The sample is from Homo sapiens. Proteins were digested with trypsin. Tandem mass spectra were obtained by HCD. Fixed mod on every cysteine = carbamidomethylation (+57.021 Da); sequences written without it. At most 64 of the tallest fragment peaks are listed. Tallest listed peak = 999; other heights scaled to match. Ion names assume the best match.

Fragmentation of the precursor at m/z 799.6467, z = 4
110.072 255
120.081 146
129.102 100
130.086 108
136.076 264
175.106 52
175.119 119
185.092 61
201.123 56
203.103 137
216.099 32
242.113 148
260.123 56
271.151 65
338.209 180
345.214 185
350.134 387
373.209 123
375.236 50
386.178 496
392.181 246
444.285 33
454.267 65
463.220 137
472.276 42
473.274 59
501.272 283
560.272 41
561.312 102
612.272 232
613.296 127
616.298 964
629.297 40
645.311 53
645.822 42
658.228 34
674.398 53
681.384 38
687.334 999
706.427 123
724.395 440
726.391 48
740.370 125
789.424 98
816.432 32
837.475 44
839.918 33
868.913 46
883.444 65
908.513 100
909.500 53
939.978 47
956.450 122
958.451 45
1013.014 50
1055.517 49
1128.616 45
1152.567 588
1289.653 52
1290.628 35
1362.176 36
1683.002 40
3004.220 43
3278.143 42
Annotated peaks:
  175.119 y1 +R
  956.450 y8
  1055.517 y9 +V
  1152.567 y10 +P
  645.311 y11++ +H
  1013.014 y18++
  271.151 b2 +NR
  386.178 b3 +D
  612.272 b5 +PE
  740.370 b6 +K
  868.913 b16++
  110.072 imm(H)
  120.081 imm(F)
  136.076 imm(Y)
Hits:
1) NRDPEKEGSSAFLSAFAVHPVSEGTLMYR	very likely
PTMs: none | Monoisotopic mass: 3194.5455 Da | Precursor mass error: +3.8 ppm | Bonds covered: 11 of 28 | From protein: Chondroitin sulfate glucuronyltransferase (CHPF2, Q9P2E5) | Residues: 288-316 | Species: Homo sapiens | Measured neutral mass: 3194.558 Da